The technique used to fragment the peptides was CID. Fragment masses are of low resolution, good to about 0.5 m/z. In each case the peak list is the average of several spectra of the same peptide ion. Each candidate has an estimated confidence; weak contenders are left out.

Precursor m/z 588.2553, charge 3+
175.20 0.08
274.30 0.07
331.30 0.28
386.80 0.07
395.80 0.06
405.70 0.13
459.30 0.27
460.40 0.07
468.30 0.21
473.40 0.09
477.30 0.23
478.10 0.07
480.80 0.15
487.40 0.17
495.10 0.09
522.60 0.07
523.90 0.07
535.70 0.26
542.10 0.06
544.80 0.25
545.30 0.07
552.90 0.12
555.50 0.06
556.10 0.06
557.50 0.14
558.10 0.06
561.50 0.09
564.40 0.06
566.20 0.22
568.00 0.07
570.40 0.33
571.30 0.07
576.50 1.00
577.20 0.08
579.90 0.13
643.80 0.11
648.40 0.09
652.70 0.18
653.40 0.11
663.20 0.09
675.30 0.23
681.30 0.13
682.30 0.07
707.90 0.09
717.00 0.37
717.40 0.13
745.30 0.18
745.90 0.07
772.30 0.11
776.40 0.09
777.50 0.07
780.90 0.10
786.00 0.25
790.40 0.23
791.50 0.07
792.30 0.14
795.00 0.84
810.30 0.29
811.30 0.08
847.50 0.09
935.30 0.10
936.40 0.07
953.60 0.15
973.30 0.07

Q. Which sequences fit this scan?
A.
1. EHGEEVEYDSEQGVR (99%)

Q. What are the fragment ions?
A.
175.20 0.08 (y1)
274.30 0.07 (y2)
331.30 0.28 (y3)
386.80 0.07 (y7-H2O²⁺)
395.80 0.06 (y7²⁺)
405.70 0.13 (b7²⁺)
459.30 0.27 (y4)
460.40 0.07 (y4 M+1)
468.30 0.21 (unknown)
473.40 0.09 (unknown)
477.30 0.23 (y8²⁺)
478.10 0.07 (unknown)
480.80 0.15 (unknown)
487.40 0.17 (b8²⁺)
495.10 0.09 (unknown)
522.60 0.07 (unknown)
523.90 0.07 (unknown)
535.70 0.26 (b9-H2O²⁺)
542.10 0.06 (y9²⁺)
544.80 0.25 (b9²⁺)
545.30 0.07 (unknown)
552.90 0.12 (unknown)
555.50 0.06 (unknown)
556.10 0.06 (unknown)
557.50 0.14 (unknown)
558.10 0.06 (unknown)
561.50 0.09 (unknown)
564.40 0.06 (unknown)
566.20 0.22 (unknown)
568.00 0.07 (unknown)
570.40 0.33 (y5-H2O)
571.30 0.07 (unknown)
576.50 1.00 (unknown)
577.20 0.08 (unknown)
579.90 0.13 (unknown)
643.80 0.11 (b11-H2O²⁺)
648.40 0.09 (unknown)
652.70 0.18 (b11²⁺)
653.40 0.11 (unknown)
663.20 0.09 (unknown)
675.30 0.23 (y6)
681.30 0.13 (b6)
682.30 0.07 (b6 M+1)
707.90 0.09 (b12-H2O²⁺)
717.00 0.37 (b12²⁺)
717.40 0.13 (unknown)
745.30 0.18 (b13²⁺)
745.90 0.07 (unknown)
772.30 0.11 (unknown)
776.40 0.09 (unknown)
777.50 0.07 (unknown)
780.90 0.10 (unknown)
786.00 0.25 (b14-H2O²⁺)
790.40 0.23 (y7)
791.50 0.07 (y7 M+1)
792.30 0.14 (b7-H2O)
795.00 0.84 (b14²⁺)
810.30 0.29 (b7)
811.30 0.08 (b7 M+1)
847.50 0.09 (unknown)
935.30 0.10 (unknown)
936.40 0.07 (unknown)
953.60 0.15 (y8)
973.30 0.07 (b8)